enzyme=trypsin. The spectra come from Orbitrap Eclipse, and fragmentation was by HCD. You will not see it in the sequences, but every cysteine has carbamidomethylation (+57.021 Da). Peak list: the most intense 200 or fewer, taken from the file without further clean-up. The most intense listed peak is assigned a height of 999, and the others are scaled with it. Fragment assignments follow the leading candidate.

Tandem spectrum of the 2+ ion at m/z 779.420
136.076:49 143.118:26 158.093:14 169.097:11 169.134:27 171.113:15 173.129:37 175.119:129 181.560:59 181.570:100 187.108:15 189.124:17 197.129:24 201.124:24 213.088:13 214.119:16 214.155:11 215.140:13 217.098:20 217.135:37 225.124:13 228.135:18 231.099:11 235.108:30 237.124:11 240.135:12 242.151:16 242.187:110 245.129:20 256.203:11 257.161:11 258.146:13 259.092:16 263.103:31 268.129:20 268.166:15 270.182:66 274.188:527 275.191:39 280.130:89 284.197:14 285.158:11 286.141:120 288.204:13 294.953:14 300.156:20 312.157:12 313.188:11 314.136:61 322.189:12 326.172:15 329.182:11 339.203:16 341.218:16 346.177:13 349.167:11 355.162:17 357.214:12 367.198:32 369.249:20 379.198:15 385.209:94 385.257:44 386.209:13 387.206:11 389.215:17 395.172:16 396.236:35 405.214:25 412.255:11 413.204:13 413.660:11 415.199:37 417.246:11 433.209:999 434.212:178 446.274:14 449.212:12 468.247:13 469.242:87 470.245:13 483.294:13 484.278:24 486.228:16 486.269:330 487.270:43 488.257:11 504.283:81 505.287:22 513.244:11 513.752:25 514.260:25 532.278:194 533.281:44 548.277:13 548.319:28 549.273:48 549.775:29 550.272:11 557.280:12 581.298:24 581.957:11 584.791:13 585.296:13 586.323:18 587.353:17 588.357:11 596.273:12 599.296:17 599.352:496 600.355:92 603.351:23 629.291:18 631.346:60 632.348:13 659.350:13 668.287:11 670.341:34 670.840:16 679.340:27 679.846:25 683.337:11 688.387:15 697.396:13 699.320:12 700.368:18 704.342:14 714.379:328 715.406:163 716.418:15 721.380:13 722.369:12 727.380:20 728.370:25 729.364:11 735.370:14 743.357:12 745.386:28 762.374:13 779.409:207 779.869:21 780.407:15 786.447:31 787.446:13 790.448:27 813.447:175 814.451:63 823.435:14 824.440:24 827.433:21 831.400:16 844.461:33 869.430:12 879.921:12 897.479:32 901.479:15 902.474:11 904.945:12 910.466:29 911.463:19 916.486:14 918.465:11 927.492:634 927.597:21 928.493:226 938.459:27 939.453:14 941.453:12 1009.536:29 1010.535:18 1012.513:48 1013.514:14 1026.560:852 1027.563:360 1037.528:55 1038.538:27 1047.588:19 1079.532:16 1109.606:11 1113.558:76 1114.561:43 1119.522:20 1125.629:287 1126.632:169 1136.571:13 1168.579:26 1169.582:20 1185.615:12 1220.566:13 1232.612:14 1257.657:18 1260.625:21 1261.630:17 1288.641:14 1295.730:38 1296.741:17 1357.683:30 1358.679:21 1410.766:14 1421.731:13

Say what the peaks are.
- 175.119: y1
- 274.188: y2
- 389.215: y3
- 486.269: y4
- 599.352: y5
- 714.379: y6
- 813.447: y7
- 927.492: y8
- 1026.560: y9
- 1125.629: y10
- 1295.730: y11
- 1410.766: y12
- 263.103: b2
- 433.209: b3
- 532.278: b4
- 631.346: b5
- 745.386: b6
- 844.461: b7
- 158.093: y1-NH3
- 257.161: y2-NH3
- 469.242: y4-NH3
- 910.466: y8-NH3
- 1009.536: y9-NH3
- 415.199: b3-H2O
- 727.380: b6-H2O
- 728.370: b6-NH3
- 827.433: b7-NH3
- 235.108: a2
- 405.214: a3
- 504.283: a4
- 603.351: a5
- 213.088: PD internal
- 214.119: VN internal
- 242.187: K[+42.0106]V-CO internal
- 258.146: DK[+42.0106]-CO internal
- 270.182: K[+42.0106]V internal
- 286.141: DK[+42.0106] internal
- 312.157: PDV internal
- 313.188: VVN internal
- 326.172: DLP internal
- 369.249: K[+42.0106]VV internal
- 385.209: DK[+42.0106]V internal
- 412.255: VVNV internal
- 483.294: K[+42.0106]VVN internal
- 484.278: DK[+42.0106]VV internal
- 143.118: imm(K(ac))
- 275.191: y2 13C
- 386.209: DK[+42.0106]V internal 13C
- 434.212: b3 13C
- 470.245: y4-NH3 13C
- 487.270: y4 13C
- 505.287: a4 13C
- 533.281: b4 13C
- 600.355: y5 13C
- 632.348: b5 13C
- 814.451: y7 13C
- 911.463: y8-NH3 13C
- 928.493: y8 13C
- 1010.535: y9-NH3 13C
- 1027.563: y9 13C
- 1126.632: y10 13C
- 1296.741: y11 13C

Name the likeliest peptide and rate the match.
FDK[+42.0106]VVNVDLPDVR
Estimated confidence: confident, 99%